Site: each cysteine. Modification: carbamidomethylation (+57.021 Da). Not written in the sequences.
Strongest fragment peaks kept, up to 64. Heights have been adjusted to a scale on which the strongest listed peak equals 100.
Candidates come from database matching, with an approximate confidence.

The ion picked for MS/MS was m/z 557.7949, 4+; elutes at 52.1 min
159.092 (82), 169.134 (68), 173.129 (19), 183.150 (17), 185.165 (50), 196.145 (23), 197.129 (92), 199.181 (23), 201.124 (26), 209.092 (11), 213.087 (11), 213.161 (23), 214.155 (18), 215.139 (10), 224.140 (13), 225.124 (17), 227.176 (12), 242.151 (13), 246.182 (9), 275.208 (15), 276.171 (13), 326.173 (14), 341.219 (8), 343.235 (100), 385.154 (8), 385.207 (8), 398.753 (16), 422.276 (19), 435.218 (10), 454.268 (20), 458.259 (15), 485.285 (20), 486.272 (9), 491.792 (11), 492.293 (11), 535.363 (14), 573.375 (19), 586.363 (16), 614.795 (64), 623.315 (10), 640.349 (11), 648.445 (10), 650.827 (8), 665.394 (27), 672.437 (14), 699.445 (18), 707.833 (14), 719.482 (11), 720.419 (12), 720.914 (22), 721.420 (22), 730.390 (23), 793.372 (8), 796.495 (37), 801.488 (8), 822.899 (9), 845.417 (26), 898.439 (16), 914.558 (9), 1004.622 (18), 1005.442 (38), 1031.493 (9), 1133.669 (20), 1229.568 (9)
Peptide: QLCDTLRFPDWPIKDPVK
P(correct): 90%
Modified residues: only the fixed ones
Elemental formula: C102H158N26O28S
Calculated mass: 2227.1460 Da
Share of listed intensity explained: 38%
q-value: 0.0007
Organism: Mus musculus
Assignments: 159.092 = immonium W, 214.155 = a2, 224.140 = b2-H2O, 225.124 = b2-NH3, 242.151 = b2, 246.182 = y2, 341.219 = y6-H2O 2+, 343.235 = y3, 385.154 = b3-NH3, 398.753 = y7 2+, 435.218 = b7-H2O 2+, 454.268 = internal PIKD, 458.259 = y4, 486.272 = internal DTLR, 491.792 = y8 2+, 492.293 = y8 2+ 13C, 586.363 = y5, 614.795 = b10-H2O 2+, 699.445 = y6, 707.833 = b11-H2O 2+, 796.495 = y7, 1229.568 = b10-NH3

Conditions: The analysed material came from Mus musculus. Experimental condition: strain: GAN-KP gastric cancer cells; material: extracellular vesicles from conditioned medium. Protease: trypsin. Analysis was carried out on Q Exactive.